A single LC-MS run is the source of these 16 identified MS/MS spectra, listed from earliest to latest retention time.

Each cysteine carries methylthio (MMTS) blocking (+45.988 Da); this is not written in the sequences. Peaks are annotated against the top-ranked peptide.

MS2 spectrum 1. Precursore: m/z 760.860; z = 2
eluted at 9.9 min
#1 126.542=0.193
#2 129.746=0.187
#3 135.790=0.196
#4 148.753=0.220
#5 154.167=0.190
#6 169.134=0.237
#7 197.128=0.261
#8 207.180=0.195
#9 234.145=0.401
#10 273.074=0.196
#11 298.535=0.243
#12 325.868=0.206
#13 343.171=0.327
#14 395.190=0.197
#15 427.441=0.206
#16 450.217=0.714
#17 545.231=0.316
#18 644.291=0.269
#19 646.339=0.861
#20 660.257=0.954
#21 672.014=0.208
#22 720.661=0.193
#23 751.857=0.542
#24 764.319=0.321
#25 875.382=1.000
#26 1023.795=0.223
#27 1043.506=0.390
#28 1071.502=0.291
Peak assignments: 234.145 -> y2 +SK; 450.217 -> y4 +SE; 646.339 -> y6 +PV; 343.171 -> b3 +RAD; 545.231 -> b5 +SD; 660.257 -> b6 +D; 875.382 -> b8 +SK; 1071.502 -> b10 +PV; 644.291 -> b12++ +SE; 1043.506 -> a10; 751.857 -> precursor-H2O++; 169.134 -> PV-CO internal; 197.128 -> PV internal
Suggested sequence: RADSDDSKPVSESK
Reliability: highly likely, 90%
Modifications: none | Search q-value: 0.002 | Protein's organism: Marchantia polymorpha | Observed mass: 1519.705 Da

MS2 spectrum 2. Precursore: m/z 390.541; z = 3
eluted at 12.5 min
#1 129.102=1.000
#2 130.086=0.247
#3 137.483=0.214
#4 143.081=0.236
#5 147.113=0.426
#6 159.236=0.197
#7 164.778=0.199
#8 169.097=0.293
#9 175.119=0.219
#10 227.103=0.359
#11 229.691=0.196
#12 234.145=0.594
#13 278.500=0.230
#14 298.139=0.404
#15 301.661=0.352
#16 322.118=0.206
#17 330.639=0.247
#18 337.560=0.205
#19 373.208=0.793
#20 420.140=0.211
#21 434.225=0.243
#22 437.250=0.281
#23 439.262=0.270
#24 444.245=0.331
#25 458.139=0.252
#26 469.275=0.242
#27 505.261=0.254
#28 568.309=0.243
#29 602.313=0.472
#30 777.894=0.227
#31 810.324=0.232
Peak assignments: 147.113 -> y1 +K; 234.145 -> y2 +S; 434.225 -> y4 +AE; 505.261 -> y5 +A; 602.313 -> y6 +P; 301.661 -> y6++; 143.081 -> b2 +AA; 439.262 -> b5 +KPA; 568.309 -> b6 +E; 129.102 -> y1-H2O; 130.086 -> y1-NH3; 298.139 -> PAE internal
Suggested sequence: AAKPAEPAAESK
Reliability: almost certain, 99%
Modifications: none | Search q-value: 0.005 | Observed mass: 1168.601 Da

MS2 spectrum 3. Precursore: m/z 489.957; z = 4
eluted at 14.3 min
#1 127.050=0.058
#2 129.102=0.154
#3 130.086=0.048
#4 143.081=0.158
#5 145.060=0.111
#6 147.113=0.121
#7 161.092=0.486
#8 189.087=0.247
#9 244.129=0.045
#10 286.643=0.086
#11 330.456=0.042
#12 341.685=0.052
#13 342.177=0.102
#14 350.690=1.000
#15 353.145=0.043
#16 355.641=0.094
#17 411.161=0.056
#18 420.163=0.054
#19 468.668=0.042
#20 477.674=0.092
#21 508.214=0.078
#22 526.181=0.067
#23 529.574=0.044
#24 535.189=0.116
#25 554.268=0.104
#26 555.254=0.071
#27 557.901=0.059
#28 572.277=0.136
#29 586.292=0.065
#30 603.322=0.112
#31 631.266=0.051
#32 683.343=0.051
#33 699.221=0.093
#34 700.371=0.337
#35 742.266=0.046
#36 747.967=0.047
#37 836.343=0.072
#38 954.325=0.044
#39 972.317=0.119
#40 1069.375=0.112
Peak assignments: 147.113 -> y1 +K; 603.322 -> y5; 700.371 -> y6 +P; 350.690 -> y6++; 631.266 -> y11++; 836.343 -> y15++; 557.901 -> y15+++; 189.087 -> b2 +TS; 129.102 -> y1-H2O; 130.086 -> y1-NH3; 244.129 -> y2-NH3; 586.292 -> y5-NH3; 683.343 -> y6-NH3; 341.685 -> y6-H2O++; 342.177 -> y6-NH3++; 161.092 -> a2; 127.050 -> GS-H2O internal; 145.060 -> GS internal; 411.161 -> GSEH internal; 508.214 -> PGSEH internal; 554.268 -> PGREN internal
Suggested sequence: TSPGSEHSDEDDPGRENK
Reliability: highly likely, 90%
Modifications: none | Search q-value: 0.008 | Observed mass: 1955.799 Da

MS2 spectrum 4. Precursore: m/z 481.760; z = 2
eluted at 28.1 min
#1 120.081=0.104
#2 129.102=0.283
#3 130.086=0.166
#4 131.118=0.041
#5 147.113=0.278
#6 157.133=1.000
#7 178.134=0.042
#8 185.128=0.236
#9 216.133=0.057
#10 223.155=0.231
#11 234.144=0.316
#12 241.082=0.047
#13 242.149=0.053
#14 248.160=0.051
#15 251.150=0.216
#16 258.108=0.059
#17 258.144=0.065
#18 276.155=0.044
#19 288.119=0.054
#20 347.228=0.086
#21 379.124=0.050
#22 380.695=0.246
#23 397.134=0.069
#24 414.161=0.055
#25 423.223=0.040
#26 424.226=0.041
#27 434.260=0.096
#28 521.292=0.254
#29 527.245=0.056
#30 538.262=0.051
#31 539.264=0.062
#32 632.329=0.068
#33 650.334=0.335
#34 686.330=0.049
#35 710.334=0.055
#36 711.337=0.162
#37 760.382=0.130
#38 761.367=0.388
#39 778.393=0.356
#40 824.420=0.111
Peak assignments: 147.113 -> y1 +K; 234.144 -> y2 +S; 347.228 -> y3 +I; 434.260 -> y4 +S; 521.292 -> y5 +S; 650.334 -> y6 +E; 778.393 -> y7 +Q; 185.128 -> b2 +AL; 129.102 -> y1-H2O; 130.086 -> y1-NH3; 216.133 -> y2-H2O; 632.329 -> y6-H2O; 760.382 -> y7-H2O; 761.367 -> y7-NH3; 380.695 -> y7-H2O++; 157.133 -> a2; 242.149 -> LQ internal; 258.108 -> QE internal
Suggested sequence: ALQESSISK
Reliability: almost certain, 99%
Modifications: none | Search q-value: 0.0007 | Protein's organism: Marchantia polymorpha | Observed mass: 961.505 Da

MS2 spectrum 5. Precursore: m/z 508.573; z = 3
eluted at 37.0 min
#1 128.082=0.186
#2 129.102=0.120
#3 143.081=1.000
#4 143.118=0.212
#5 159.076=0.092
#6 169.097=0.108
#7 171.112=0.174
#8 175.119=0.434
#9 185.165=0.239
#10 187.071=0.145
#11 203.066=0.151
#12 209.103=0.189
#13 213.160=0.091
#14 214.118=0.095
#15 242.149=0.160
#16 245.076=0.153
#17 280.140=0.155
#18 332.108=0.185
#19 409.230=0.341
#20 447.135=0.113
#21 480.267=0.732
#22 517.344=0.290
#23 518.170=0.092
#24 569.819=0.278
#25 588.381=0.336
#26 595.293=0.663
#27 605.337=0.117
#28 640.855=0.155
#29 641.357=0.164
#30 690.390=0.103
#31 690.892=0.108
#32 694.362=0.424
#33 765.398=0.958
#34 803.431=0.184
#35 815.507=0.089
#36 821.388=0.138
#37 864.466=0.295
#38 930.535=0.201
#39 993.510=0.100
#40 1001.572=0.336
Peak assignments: 175.119 -> y1 +R; 409.230 -> y3 +PH; 480.267 -> y4 +A; 595.293 -> y5 +D; 694.362 -> y6 +V; 765.398 -> y7 +A; 864.466 -> y8 +V; 993.510 -> y9 +E; 143.081 -> b2 +AA; 214.118 -> b3 +A; 143.118 -> VA-CO internal; 159.076 -> AD-CO internal; 169.097 -> AP internal; 171.112 -> VA internal; 187.071 -> AD internal; 203.066 -> DS internal; 245.076 -> DE internal; 332.108 -> SDE internal; 447.135 -> DSDE internal
Suggested sequence: AAADSDEVAVDAPHR
Reliability: almost certain, 99%
Modifications: none | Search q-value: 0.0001 | Protein's organism: Marchantia polymorpha | Observed mass: 1522.697 Da
Looks chimeric with: AAVAAHADNLATKIR [z=3] - 242.149 -> b3; 517.344 -> y4; 588.381 -> y5; 815.507 -> y7; 821.388 -> b9; 930.535 -> y8; 1001.572 -> y9

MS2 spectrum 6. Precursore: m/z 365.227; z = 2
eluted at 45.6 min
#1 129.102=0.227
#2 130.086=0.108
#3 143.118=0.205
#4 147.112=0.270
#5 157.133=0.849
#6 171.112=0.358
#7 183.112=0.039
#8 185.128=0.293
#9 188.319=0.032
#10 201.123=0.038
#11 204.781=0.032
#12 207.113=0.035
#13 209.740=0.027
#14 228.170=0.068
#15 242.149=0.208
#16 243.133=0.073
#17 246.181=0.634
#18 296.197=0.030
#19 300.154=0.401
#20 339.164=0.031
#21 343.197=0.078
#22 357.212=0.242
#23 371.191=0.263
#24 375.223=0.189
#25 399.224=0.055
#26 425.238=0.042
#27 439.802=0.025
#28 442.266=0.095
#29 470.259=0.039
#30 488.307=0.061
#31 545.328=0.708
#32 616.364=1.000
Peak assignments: 147.112 -> y1 +K; 246.181 -> y2 +V; 375.223 -> y3 +E; 488.307 -> y4 +I; 545.328 -> y5 +G; 616.364 -> y6 +A; 185.128 -> b2 +LA; 242.149 -> b3 +G; 129.102 -> y1-H2O; 130.086 -> y1-NH3; 228.170 -> y2-H2O; 357.212 -> y3-H2O; 157.133 -> a2; 143.118 -> GI-CO internal; 171.112 -> GI internal; 243.133 -> IE internal; 300.154 -> GIE internal; 371.191 -> AGIE internal; 399.224 -> GIEV internal
Suggested sequence: LAGIEVK
Reliability: almost certain, 99%
Modifications: none | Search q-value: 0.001 | Protein's organism: Marchantia polymorpha | Observed mass: 728.439 Da

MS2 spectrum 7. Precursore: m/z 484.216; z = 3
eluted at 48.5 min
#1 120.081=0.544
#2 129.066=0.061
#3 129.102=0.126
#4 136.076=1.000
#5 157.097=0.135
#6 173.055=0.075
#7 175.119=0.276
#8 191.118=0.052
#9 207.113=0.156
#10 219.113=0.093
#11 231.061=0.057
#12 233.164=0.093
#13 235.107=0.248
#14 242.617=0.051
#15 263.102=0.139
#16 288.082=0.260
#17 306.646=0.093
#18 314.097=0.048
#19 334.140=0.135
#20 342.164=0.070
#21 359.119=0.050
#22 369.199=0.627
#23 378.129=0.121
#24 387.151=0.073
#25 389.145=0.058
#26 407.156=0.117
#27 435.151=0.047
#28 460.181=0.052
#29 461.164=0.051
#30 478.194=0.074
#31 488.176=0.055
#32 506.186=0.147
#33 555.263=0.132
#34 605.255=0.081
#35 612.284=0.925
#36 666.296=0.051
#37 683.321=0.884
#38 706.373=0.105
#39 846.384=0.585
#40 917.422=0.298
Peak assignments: 175.119 -> y1 +R; 369.199 -> y3 +GH; 242.617 -> y4++ +D; 555.263 -> y5 +A; 612.284 -> y6 +G; 306.646 -> y6++; 683.321 -> y7 +A; 342.164 -> y7++; 846.384 -> y8 +Y; 917.422 -> y9 +A; 157.097 -> b2 +VG; 387.151 -> b4 +DD; 605.255 -> b6 +FA; 666.296 -> y7-NH3; 129.102 -> a2; 129.066 -> AG internal; 173.055 -> GD internal; 191.118 -> FA-CO internal; 207.113 -> AY-CO internal; 219.113 -> FA internal; 231.061 -> DD internal; 235.107 -> AY internal; 263.102 -> DF internal; 288.082 -> GDD internal; 334.140 -> DFA internal; 378.129 -> DDF internal; 435.151 -> GDDF internal; 120.081 -> imm(F); 136.076 -> imm(Y)
Suggested sequence: VGDDFAYAGADGHR
Reliability: almost certain, 99%
Modifications: none | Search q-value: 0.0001 | Observed mass: 1449.626 Da

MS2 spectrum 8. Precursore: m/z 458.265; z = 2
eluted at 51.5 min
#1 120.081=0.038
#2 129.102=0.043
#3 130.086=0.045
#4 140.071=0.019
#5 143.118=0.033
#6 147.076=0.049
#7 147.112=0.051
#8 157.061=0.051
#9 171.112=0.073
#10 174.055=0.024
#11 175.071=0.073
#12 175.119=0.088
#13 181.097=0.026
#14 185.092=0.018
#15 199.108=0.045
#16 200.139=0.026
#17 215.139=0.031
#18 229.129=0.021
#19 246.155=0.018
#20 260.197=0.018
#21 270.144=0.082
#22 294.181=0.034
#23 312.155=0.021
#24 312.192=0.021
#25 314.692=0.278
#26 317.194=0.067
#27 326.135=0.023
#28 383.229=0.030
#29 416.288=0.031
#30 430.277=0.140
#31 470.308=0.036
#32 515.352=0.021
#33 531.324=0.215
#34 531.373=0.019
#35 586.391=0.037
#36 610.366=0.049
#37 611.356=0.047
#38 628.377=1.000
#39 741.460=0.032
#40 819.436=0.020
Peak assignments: 175.119 -> y1 +R; 246.155 -> y2 +A; 317.194 -> y3 +A; 430.277 -> y4 +L; 531.324 -> y5 +T; 628.377 -> y6 +P; 314.692 -> y6++; 741.460 -> y7 +I; 175.071 -> b2 +SS; 229.129 -> y2-NH3; 610.366 -> y6-H2O; 611.356 -> y6-NH3; 157.061 -> b2-H2O; 270.144 -> b3-H2O; 147.076 -> a2; 171.112 -> PT-CO internal; 181.097 -> PT-H2O internal; 199.108 -> PT internal; 215.139 -> TL internal; 294.181 -> IPT-H2O internal; 312.192 -> IPT internal; 383.229 -> PTLA internal
Suggested sequence: SSIPTLAAR
Reliability: almost certain, 99%
Modifications: none | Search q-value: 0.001 | Protein's organism: Marchantia polymorpha | Observed mass: 914.515 Da

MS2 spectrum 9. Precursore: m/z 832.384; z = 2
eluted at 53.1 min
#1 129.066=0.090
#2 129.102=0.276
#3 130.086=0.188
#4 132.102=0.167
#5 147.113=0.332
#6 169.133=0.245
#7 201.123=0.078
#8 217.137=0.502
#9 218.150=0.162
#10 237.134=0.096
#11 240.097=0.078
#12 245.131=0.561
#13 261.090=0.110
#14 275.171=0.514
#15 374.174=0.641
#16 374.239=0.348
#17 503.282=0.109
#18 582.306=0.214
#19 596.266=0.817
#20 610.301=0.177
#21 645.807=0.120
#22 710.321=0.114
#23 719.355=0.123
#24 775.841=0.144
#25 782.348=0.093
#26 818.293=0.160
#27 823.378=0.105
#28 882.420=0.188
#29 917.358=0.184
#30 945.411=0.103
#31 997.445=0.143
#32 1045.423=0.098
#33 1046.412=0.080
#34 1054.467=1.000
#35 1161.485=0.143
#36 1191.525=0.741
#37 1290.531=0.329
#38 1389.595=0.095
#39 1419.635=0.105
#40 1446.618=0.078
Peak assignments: 147.113 -> y1 +K; 218.150 -> y2 +A; 275.171 -> y3 +G; 374.239 -> y4 +V; 503.282 -> y5 +E; 719.355 -> y7 +SE; 882.420 -> y8 +Y; 997.445 -> y9 +D; 1054.467 -> y10 +G; 1191.525 -> y11 +H; 596.266 -> y11++; 1419.635 -> y13 +EV; 710.321 -> y13++; 775.841 -> y14++ +M; 245.131 -> b2 +LM; 374.174 -> b3 +E; 610.301 -> b5 +VH; 782.348 -> b7 +GD; 945.411 -> b8 +Y; 1161.485 -> b10 +SE; 1290.531 -> b11 +E; 1389.595 -> b12 +V; 1446.618 -> b13 +G; 129.102 -> y1-H2O; 130.086 -> y1-NH3; 201.123 -> y2-NH3; 217.137 -> a2; 582.306 -> a5; 823.378 -> precursor-H2O++; 129.066 -> GA internal; 237.134 -> VH internal; 261.090 -> ME internal
Suggested sequence: LMEVHGDYSEEVGAK
Reliability: almost certain, 99%
Modifications: none | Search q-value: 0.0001 | Observed mass: 1662.753 Da

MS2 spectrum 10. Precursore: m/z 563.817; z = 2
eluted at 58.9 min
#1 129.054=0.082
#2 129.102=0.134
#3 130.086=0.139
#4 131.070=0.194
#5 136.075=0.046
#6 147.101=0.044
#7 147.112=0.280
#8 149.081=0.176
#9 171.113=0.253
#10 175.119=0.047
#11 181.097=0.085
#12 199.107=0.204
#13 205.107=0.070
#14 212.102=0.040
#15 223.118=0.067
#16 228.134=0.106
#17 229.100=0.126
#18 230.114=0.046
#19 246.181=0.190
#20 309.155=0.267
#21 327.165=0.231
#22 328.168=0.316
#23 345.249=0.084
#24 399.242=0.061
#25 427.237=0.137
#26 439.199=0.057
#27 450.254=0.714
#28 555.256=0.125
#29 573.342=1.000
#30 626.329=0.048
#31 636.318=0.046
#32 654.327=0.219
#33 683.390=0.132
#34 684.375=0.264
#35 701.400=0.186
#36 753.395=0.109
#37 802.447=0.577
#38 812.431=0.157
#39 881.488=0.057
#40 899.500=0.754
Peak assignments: 147.112 -> y1 +K; 246.181 -> y2 +V; 345.249 -> y3 +V; 573.342 -> y5 +PM; 701.400 -> y6 +Q; 802.447 -> y7 +T; 899.500 -> y8 +P; 450.254 -> y8++; 228.134 -> b3 +GGL; 129.102 -> y1-H2O; 130.086 -> y1-NH3; 684.375 -> y6-NH3; 881.488 -> y8-H2O; 171.113 -> GL internal; 181.097 -> PT-H2O internal; 199.107 -> PT internal; 212.102 -> TQ-H2O internal; 229.100 -> PM internal; 230.114 -> TQ internal; 309.155 -> PTQ-H2O internal; 327.165 -> PTQ internal; 328.168 -> PMV internal; 427.237 -> PMVV internal; 555.256 -> PTQPM internal; 654.327 -> PTQPMV internal
Suggested sequence: GGLPTQPMVVK
Reliability: almost certain, 99%
Modifications: none | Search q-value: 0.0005 | Observed mass: 1125.619 Da

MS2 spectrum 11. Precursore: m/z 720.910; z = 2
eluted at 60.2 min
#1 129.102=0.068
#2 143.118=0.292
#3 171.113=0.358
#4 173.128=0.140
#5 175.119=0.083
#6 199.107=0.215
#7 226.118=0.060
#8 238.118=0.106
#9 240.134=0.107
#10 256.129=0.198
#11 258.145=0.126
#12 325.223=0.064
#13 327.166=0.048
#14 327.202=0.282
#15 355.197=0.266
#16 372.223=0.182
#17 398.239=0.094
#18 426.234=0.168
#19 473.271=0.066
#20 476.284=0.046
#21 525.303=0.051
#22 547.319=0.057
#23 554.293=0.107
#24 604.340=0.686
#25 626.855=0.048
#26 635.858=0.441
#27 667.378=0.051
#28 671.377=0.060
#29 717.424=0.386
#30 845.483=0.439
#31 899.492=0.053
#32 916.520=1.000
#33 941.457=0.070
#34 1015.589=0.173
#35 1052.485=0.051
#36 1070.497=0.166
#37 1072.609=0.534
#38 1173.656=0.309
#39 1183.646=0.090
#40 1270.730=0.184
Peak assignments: 175.119 -> y1 +R; 476.284 -> y4 +TTV; 547.319 -> y5 +A; 604.340 -> y6 +G; 717.424 -> y7 +I; 845.483 -> y8 +Q; 916.520 -> y9 +A; 1015.589 -> y10 +V; 1072.609 -> y11 +G; 1173.656 -> y12 +T; 635.858 -> y13++ +P; 671.377 -> y14++ +A; 171.113 -> b2 +VA; 426.234 -> b5 +PTG; 525.303 -> b6 +V; 899.492 -> y9-NH3; 626.855 -> y13-H2O++; 143.118 -> a2; 398.239 -> a5; 199.107 -> PT internal; 238.118 -> PTG-H2O internal; 240.134 -> TGV-H2O internal; 256.129 -> PTG internal; 258.145 -> TGV internal; 327.166 -> APTG internal; 355.197 -> PTGV internal; 554.293 -> PTGVAQ internal
Suggested sequence: VAPTGVAQIGATTVR
Reliability: almost certain, 99%
Modifications: none | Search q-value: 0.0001 | Observed mass: 1439.805 Da

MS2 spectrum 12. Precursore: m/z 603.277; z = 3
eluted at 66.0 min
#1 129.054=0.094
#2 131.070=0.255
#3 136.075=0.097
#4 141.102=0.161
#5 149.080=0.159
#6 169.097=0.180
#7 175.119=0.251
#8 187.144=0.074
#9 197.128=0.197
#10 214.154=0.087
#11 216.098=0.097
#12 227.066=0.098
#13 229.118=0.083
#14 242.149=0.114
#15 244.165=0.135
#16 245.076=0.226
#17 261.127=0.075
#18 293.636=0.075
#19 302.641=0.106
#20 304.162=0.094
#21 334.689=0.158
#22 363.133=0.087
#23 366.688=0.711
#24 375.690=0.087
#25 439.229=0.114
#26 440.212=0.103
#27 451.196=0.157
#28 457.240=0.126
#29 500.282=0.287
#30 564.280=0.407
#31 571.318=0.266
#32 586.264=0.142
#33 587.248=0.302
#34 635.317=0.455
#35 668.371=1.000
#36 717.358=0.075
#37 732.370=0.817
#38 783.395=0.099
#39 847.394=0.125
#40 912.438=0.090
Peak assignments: 175.119 -> y1 +R; 304.162 -> y2 +E; 451.196 -> y3 +M[Oxidation]; 564.280 -> y4 +L; 635.317 -> y5 +A; 732.370 -> y6 +P; 366.688 -> y6++; 847.394 -> y7 +D; 242.149 -> b2 +QL; 457.240 -> b4 +SQ; 717.358 -> b6 +M[Oxidation]L; 500.282 -> y4-CH4SO; 571.318 -> y5-CH4SO; 668.371 -> y6-CH4SO; 334.689 -> y6-CH4SO++; 783.395 -> y7-CH4SO; 912.438 -> y8-CH4SO; 439.229 -> b4-H2O; 440.212 -> b4-NH3; 586.264 -> b5-H2O; 587.248 -> b5-NH3; 214.154 -> a2; 141.102 -> PA-CO internal; 169.097 -> PA internal; 216.098 -> SQ internal; 227.066 -> DE-H2O internal; 229.118 -> LD internal; 245.076 -> DE internal; 261.127 -> M[Oxidation]L internal; 363.133 -> SQM[Oxidation] internal
Suggested sequence: QLSQM[Oxidation]LDEDPALM[Oxidation]ER
Reliability: almost certain, 99%
Modifications: oxidation on M5 and oxidation on M13 | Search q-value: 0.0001 | Observed mass: 1806.809 Da

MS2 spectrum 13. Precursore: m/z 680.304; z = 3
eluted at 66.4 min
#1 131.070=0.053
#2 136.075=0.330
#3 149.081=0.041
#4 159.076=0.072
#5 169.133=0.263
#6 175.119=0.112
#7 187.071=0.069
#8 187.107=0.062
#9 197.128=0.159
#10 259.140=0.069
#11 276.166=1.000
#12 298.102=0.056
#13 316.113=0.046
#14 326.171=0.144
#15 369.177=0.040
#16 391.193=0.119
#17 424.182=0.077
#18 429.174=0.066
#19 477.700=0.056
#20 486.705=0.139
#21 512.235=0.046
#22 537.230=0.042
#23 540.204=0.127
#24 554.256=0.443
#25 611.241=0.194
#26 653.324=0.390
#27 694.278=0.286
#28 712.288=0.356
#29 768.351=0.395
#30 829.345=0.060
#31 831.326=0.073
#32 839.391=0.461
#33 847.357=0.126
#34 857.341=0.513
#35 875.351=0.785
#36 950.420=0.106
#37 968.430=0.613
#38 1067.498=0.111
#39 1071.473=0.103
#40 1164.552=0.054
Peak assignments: 175.119 -> y1 +R; 276.166 -> y2 +T; 391.193 -> y3 +D; 554.256 -> y4 +Y; 653.324 -> y5 +V; 768.351 -> y6 +D; 839.391 -> y7 +A; 968.430 -> y8 +E; 1067.498 -> y9 +V; 1164.552 -> y10 +P; 187.071 -> b2 +DA; 540.204 -> b5 +SEH; 611.241 -> b6 +A; 712.288 -> b7 +T; 875.351 -> b8 +Y; 486.705 -> b9++ +P; 1071.473 -> b10 +V; 259.140 -> y2-NH3; 537.230 -> y4-NH3; 950.420 -> y8-H2O; 694.278 -> b7-H2O; 857.341 -> b8-H2O; 429.174 -> b8-H2O++; 477.700 -> b9-H2O++; 159.076 -> a2; 847.357 -> a8; 169.133 -> PV-CO internal; 197.128 -> PV internal; 298.102 -> EAD-H2O internal; 316.113 -> EAD internal; 326.171 -> PVE internal; 512.235 -> PVEAD internal; 136.075 -> imm(Y)
Suggested sequence: DASEHATYPVEADVYDTR
Reliability: almost certain, 99%
Modifications: none | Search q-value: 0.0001 | Protein's organism: Marchantia polymorpha | Observed mass: 2037.890 Da

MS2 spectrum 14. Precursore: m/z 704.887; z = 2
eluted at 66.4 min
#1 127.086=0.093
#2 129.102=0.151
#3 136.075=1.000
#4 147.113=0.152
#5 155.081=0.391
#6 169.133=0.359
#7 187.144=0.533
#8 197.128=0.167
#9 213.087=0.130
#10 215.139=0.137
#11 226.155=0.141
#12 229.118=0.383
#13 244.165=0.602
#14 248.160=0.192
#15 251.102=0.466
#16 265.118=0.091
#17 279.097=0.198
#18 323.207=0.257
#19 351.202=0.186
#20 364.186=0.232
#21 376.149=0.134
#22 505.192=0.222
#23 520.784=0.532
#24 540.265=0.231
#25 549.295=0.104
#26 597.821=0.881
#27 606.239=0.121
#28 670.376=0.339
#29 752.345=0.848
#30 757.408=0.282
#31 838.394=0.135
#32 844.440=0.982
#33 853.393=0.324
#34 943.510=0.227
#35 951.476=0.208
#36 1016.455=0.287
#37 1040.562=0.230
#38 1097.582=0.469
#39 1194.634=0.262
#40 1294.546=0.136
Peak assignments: 147.113 -> y1 +K; 244.165 -> y2 +P; 670.376 -> y6; 757.408 -> y7 +S; 844.440 -> y8 +S; 943.510 -> y9 +V; 1040.562 -> y10 +P; 520.784 -> y10++; 1097.582 -> y11 +G; 549.295 -> y11++; 1194.634 -> y12 +P; 597.821 -> y12++; 215.139 -> b2 +TL; 129.102 -> y1-H2O; 226.155 -> y2-H2O; 197.128 -> b2-H2O; 351.202 -> b4-H2O; 187.144 -> a2; 127.086 -> PG-CO internal; 155.081 -> PG internal
Suggested sequence: TLPGPVSSPSELPK
Reliability: almost certain, 99%
Modifications: none | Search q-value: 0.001 | Protein's organism: Marchantia polymorpha | Observed mass: 1407.759 Da

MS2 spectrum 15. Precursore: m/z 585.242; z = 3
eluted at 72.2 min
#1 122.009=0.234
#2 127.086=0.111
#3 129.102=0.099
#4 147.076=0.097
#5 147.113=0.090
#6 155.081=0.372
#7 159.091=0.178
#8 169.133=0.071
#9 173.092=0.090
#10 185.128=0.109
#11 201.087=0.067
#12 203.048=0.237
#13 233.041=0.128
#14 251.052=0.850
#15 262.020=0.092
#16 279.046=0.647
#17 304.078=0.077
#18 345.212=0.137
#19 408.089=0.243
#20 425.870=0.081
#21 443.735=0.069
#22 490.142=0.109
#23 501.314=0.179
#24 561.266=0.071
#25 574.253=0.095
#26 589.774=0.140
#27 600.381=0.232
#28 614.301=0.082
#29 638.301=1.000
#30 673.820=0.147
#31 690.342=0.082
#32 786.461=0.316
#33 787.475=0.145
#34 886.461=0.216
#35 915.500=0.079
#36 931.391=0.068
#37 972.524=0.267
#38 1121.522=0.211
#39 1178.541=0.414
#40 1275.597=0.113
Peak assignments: 147.113 -> y1 +K; 345.212 -> y3 +PT; 501.314 -> y4 +R; 600.381 -> y5 +V; 786.461 -> y6 +W; 915.500 -> y7 +E; 972.524 -> y8 +G; 1121.522 -> y9 +C; 561.266 -> y9++; 1178.541 -> y10 +G; 589.774 -> y10++; 1275.597 -> y11 +P; 638.301 -> y11++; 673.820 -> y12++ +A; 279.046 -> b2 +CE; 408.089 -> b3 +E; 129.102 -> y1-H2O; 122.009 -> a1; 251.052 -> a2; 127.086 -> PG-CO internal; 155.081 -> PG internal; 173.092 -> EA-CO internal; 201.087 -> EA internal; 304.078 -> PGC internal; 490.142 -> PGCGE internal; 159.091 -> imm(W)
Suggested sequence: CEEAPGCGEWVRPTK
Reliability: almost certain, 99%
Modifications: only the fixed ones | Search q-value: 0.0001 | Observed mass: 1752.704 Da

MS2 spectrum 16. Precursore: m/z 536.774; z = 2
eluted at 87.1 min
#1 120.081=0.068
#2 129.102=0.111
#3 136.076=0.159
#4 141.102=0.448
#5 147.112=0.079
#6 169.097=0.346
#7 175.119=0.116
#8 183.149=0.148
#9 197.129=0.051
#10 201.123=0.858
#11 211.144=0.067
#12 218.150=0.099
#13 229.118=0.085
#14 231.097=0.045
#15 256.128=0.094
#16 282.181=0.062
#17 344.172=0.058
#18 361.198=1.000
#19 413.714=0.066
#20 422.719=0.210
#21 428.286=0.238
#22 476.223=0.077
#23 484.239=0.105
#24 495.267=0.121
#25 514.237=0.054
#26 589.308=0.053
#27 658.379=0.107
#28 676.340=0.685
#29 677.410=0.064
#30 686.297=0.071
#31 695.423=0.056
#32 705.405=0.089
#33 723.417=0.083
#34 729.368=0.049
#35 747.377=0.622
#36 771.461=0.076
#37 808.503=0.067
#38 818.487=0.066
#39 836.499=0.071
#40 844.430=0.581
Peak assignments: 175.119 -> y1 +R; 361.198 -> y2 +W; 476.223 -> y3 +D; 589.308 -> y4 +I; 676.340 -> y5 +S; 747.377 -> y6 +A; 844.430 -> y7 +P; 422.719 -> y7++; 229.118 -> b2 +DL; 484.239 -> b5 +PAS; 344.172 -> y2-NH3; 729.368 -> y6-H2O; 413.714 -> y7-H2O++; 201.123 -> a2; 141.102 -> PA-CO internal; 169.097 -> PA internal; 183.149 -> LP-CO internal; 211.144 -> LP internal; 256.128 -> PAS internal; 282.181 -> LPA internal
Suggested sequence: DLPASIDWR
Reliability: almost certain, 99%
Modifications: none | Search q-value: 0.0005 | Protein's organism: Marchantia polymorpha | Observed mass: 1071.533 Da

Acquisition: Sample species: Marchantia polymorpha. The proteins had been digested by trypsin. Setup: Orbitrap Exploris 480, HCD.